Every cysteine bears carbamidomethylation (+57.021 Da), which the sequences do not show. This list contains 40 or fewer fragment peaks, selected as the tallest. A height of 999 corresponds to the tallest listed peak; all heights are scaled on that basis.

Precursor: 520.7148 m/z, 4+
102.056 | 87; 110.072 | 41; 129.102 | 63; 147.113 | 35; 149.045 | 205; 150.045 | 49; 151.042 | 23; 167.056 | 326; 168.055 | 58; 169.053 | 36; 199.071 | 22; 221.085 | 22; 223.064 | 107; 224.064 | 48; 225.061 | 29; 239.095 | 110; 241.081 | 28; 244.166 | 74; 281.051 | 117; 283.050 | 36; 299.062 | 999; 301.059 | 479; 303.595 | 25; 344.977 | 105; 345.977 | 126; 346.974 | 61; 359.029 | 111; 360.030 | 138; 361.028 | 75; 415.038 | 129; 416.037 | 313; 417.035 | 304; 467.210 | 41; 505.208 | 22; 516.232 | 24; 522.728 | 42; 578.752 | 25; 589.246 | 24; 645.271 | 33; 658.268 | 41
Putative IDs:
  KEEEEEEDEDDDSKEPK	strong
PTMs: none | Elemental formula: C82H126N20O43 | Calculated mass: 2078.8288 Da | Precursor error: +0.6 ppm | Bonds covered: 6 of 16 | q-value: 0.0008 | From protein: Chromodomain-helicase-DNA-binding protein 4 (Chd4, Q6PDQ2) | Taxon: Mus musculus | Precursor neutral mass: 2078.830 Da
Peak annotations: E immonium at 102.056, y1-H2O at 129.102, y1 at 147.113, y2 at 244.166, y8²⁺ at 467.210, b4 at 516.232, y9-H2O²⁺ at 522.728, y10²⁺ at 589.246, b5 at 645.271

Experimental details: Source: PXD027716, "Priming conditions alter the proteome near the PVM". The sample was sourced from Mus musculus. Experimental condition: strain: T. gondii ME49 expressing GFP and luciferase; material: bone marrow-derived dendritic cells; treatment: Toxoplasma gondii infection; time: 2 h post-infection. Enzyme used for proteolysis: trypsin. Spectra were acquired by HCD fragmentation; the instrument was Q Exactive HF.